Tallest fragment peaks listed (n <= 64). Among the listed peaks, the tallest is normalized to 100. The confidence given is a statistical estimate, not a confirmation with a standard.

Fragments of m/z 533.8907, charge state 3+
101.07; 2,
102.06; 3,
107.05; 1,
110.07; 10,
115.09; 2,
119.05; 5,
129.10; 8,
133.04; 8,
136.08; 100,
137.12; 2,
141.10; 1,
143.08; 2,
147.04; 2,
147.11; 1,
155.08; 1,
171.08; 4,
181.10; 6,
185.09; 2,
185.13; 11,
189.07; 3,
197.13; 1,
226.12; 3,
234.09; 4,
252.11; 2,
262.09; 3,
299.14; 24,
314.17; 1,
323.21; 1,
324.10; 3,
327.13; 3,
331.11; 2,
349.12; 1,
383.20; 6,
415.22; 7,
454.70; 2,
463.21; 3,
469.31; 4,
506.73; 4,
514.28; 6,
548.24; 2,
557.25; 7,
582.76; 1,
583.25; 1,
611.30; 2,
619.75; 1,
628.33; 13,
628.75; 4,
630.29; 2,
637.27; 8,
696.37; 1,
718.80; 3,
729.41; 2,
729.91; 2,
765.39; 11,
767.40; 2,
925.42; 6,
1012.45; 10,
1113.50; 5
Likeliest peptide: YYC[+57.0215]TSC[+57.0215]HNVTER[+10.0083]
Reliability: 99%
Other candidates: nothing close
Mods: carbamidomethylation on C3, carbamidomethylation on C6 and a heavy SILAC label on R12
Chemical formula: C59[13C]6H96N16[15N]4O23S2
Theoretical neutral mass: 1598.6481 Da
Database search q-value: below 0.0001
Protein match: TATA box-binding protein-associated factor RNA polymerase I subunit B (TAF1B, Q53T94)
Position in protein: 29-40
Species: Homo sapiens
Neutral mass: 1598.650 Da
What each peak is: {"102.06": "imm(E)", "110.07": "imm(H)", "133.04": "imm(C(cam))", "136.08": "imm(Y)", "185.13": "y1", "234.09": "internal C[+57.0215]T-CO", "252.11": "internal HN", "262.09": "internal C[+57.0215]T", "299.14": "a2", "314.17": "y2", "324.10": "internal YC[+57.0215]", "327.13": "b2", "331.11": "internal C[+57.0215]TS-H2O", "349.12": "internal C[+57.0215]TS", "383.20": "y6++", "415.22": "y3", "454.70": "y7-NH3++", "463.21": "y7++", "506.73": "y8++", "514.28": "y4", "548.24": "y9-H2O++", "557.25": "y9++", "611.30": "y5-NH3", "628.33": "y5", "628.75": "y10-NH3++", "637.27": "y10++", "718.80": "y11++", "765.39": "y6", "925.42": "y7", "1012.45": "y8", "1113.50": "y9"}

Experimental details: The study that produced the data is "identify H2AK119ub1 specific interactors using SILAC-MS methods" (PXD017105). This one is from Homo sapiens. The sample: strain: HEK293T; material: nuclear extract pull-down; extract: mononucleosome pull-down, in-gel digest; bait: H2AK119ub1 mononucleosome and unmodified H2A mononucleosome mixed. Digestion protease: trypsin. Fragment spectra were generated by HCD and measured on Q Exactive.